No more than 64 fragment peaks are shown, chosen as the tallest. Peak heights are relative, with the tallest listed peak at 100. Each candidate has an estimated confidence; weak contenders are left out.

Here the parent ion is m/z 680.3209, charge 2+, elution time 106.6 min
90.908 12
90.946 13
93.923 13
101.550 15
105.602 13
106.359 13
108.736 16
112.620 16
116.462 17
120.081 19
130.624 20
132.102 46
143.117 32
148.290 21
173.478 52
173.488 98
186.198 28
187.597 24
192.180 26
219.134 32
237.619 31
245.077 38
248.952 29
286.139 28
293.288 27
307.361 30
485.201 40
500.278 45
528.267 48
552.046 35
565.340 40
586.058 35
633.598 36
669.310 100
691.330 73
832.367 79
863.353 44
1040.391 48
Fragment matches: 132.102 = y1 +L; 219.134 = y2 +S; 669.310 = y6; 832.367 = y7 +Y; 286.139 = b3 +GLD; 528.267 = b5 +EI; 691.330 = b6 +Y; 143.117 = a2; 485.201 = int. YSFS; 120.081 = Imm-F
Sequence: GLDEIYSFSESL
Assignment confidence: fairly confident
Modified residues: none
Precursor mass error: +2.3 ppm
Precursor neutral mass: 1358.627 Da

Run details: The specimen is from Homo sapiens. Recorded for this sample: run type: fraction series; strain: SK-N-MC expressing HLA-A*02:01; material: cells; health: Ewing sarcoma; treatment: untreated; extract: HLA class I peptides (bb7.2 immunoprecipitation); fraction: 5. Data were acquired on peptides that had not been treated with a protease. Instrument used: Orbitrap Fusion.